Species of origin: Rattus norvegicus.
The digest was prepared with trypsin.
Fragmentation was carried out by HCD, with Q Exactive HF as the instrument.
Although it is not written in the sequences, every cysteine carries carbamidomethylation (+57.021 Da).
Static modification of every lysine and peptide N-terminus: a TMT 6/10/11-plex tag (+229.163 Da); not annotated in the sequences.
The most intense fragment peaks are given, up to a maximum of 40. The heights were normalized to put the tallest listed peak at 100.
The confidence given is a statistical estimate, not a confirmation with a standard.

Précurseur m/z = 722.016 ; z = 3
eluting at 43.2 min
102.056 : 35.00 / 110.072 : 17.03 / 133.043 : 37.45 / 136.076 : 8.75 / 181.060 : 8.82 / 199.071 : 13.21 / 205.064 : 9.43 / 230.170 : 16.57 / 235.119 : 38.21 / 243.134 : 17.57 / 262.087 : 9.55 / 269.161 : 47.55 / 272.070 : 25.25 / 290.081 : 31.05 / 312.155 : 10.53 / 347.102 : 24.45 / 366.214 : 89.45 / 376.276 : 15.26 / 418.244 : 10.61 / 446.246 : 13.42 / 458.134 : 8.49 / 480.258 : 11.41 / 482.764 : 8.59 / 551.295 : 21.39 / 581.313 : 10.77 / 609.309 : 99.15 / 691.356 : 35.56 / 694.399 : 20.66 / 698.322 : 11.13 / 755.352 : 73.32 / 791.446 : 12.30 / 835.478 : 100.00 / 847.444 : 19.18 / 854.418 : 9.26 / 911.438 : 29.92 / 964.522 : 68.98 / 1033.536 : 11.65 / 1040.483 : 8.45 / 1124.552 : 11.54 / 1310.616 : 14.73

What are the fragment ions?
y2 +HL	269.161
y3 +P	366.214
y4 +N	480.258
y5 +A	551.295
y7 +GM(ox)	755.352
y8 +V	854.418
y9 +G	911.438
y10 +E	1040.483
b2 +DT	446.246
b3 +Y	609.309
b5 +II	835.478
b6 +E	964.522
b7 +C	1124.552
b9 +EG	1310.616
y7-CH4SO	691.356
y9-CH4SO	847.444
a3	581.313
internal GM(ox)	205.064
internal PH	235.119
internal IE	243.134
internal EC-CO	262.087
internal EC-H2O	272.070
internal EC	290.081
internal CEG	347.102
immonium E	102.056
immonium H	110.072
immonium C(cam)	133.043
immonium Y	136.076
cleaved tag	230.170

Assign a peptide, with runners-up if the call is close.
1) DTYIIECEGVGM(ox)ANPHL, high

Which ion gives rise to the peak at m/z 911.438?
That peak, m/z 911.438, is y9: the last 9 residues (GVGMANPHL), charge 1+.